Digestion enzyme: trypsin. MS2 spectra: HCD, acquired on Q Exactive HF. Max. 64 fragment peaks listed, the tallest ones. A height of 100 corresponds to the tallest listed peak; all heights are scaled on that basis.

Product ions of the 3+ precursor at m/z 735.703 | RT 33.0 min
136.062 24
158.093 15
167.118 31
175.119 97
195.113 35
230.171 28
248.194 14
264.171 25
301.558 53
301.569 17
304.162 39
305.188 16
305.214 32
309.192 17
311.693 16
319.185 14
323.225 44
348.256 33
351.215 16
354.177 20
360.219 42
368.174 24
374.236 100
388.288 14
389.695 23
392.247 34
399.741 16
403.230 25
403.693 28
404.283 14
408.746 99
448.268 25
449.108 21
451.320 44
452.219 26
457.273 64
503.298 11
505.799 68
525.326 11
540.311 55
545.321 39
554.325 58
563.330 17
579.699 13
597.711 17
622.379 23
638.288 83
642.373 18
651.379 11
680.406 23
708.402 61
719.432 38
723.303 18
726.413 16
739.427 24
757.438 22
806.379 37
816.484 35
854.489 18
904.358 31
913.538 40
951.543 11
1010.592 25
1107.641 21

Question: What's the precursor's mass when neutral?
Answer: In daltons, 2204.087, from (m/z − 1.00728) × 3.

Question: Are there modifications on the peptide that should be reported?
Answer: Yes, it is modified: a TMTpro tag on the N-terminus, phosphorylation on S1 and phosphorylation on S3.

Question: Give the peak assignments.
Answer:
* 158.093 = y1-NH3
* 167.118 = int. PP-CO
* 175.119 = y1
* 195.113 = int. PP
* 305.214 = whole tag
* 311.693 = y5++
* 351.215 = int. PPR
* 360.219 = y6++
* 408.746 = y7++
* 448.268 = int. PPPR
* 457.273 = y8++
* 505.799 = y9++
* 525.326 = y4
* 545.321 = int. PPPPR
* 554.325 = y10++
* 622.379 = y5
* 638.288 = b3-H3PO4
* 642.373 = int. PPPPPR
* 651.379 = y12++
* 719.432 = y6
* 806.379 = b5-H3PO4
* 816.484 = y7
* 904.358 = b5
* 913.538 = y8
* 1010.592 = y9
* 1107.641 = y10

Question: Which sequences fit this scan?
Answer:
  (+304.21)-S(+79.97)PS(+79.97)PAPPPPPPPPPPRR [99%]